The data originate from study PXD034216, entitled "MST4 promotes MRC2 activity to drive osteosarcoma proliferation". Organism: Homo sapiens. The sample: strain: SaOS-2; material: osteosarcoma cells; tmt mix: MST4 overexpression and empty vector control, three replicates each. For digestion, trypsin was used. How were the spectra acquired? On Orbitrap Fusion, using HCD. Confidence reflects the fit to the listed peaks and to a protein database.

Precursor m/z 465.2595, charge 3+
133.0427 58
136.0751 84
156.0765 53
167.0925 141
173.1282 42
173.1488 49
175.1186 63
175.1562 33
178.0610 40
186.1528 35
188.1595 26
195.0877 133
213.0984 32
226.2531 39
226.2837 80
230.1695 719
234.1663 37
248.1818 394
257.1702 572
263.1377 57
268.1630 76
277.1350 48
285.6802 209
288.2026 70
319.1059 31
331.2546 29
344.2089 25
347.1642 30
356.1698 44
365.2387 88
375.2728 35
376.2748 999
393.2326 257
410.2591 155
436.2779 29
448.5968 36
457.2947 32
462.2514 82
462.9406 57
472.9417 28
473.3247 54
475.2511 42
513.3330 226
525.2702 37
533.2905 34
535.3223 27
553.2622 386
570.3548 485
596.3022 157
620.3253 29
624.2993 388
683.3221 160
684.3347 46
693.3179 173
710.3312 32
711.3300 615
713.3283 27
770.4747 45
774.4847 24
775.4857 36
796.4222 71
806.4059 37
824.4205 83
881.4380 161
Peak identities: y1 = 376.2748, y2 = 513.3330, y2++ = 257.1702, y3 = 570.3548, y3++ = 285.6802, y5 = 770.4747, b1 = 393.2326, b2 = 553.2622, b3 = 624.2993, b4 = 711.3300, b5 = 824.4205, b6 = 881.4380, b4-H2O = 693.3179, b5-H2O = 806.4059, a1 = 365.2387, a2 = 525.2702, a3 = 596.3022, a5 = 796.4222, int GH-CO = 167.0925, int GH = 195.0877, int C[+57.0215]AS = 319.1059, Imm-C(cam) = 133.0427, Imm-Y = 136.0751, cleaved tag = 230.1695
Candidate sequences:
#1 [+229.1629]-YC[+57.0215]ASLGHK[+229.1629] | 99%
Mods: a TMT 6/10/11-plex tag on the N-terminus, carbamidomethylation on C2 and a TMT 6/10/11-plex tag on K8
Theoretical neutral mass: 1392.7590 Da
Precursor mass error: -1.6 ppm
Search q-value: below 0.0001
Precursor neutral mass: 1392.757 Da